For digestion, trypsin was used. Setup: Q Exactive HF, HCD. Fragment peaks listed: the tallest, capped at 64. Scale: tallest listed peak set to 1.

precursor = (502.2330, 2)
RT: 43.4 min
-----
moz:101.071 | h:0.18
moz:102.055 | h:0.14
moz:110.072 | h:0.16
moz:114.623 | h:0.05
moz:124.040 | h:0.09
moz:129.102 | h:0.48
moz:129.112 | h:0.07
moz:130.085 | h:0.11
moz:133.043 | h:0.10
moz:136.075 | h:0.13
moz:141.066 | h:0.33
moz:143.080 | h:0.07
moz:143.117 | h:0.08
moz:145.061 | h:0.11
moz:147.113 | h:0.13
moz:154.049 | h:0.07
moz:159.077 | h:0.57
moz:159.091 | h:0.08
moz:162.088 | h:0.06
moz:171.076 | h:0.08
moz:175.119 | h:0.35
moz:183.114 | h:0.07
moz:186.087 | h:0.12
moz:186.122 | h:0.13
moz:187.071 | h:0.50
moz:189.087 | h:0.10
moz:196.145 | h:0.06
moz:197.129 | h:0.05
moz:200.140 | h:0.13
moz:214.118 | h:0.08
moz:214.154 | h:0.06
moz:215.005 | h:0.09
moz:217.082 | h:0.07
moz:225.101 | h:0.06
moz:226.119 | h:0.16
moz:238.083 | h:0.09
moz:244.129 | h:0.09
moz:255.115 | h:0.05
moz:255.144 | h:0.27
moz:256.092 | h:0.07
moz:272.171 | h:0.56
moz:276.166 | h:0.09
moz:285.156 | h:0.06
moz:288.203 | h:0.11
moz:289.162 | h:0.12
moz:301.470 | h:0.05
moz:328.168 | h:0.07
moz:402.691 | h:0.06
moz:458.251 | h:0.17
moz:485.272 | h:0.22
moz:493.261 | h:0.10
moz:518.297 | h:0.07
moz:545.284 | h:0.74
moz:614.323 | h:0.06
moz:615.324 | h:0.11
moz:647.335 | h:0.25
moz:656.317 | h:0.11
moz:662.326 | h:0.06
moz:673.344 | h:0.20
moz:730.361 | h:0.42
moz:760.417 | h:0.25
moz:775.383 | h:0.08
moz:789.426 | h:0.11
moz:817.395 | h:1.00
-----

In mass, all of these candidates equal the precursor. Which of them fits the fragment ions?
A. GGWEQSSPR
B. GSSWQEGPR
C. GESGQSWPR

Answer: C
Match counts for b and y ions: 2 for A, 3 for B and 8 for C.

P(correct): 99%
Fragment assignments: 101.071 imm Q, 102.055 imm E, 129.112 imm R, 145.061 int SG, 159.077 a2, 159.091 imm W, 175.119 y1, 186.087 int GQ, 187.071 b2, 189.087 int ES-28, 217.082 int ES, 255.144 y2-17, 256.092 b3-18, 272.171 y2, 328.168 y5-18^2+, 458.251 y3, 545.284 y4, 656.317 y5-17, 673.344 y5, 730.361 y6, 817.395 y7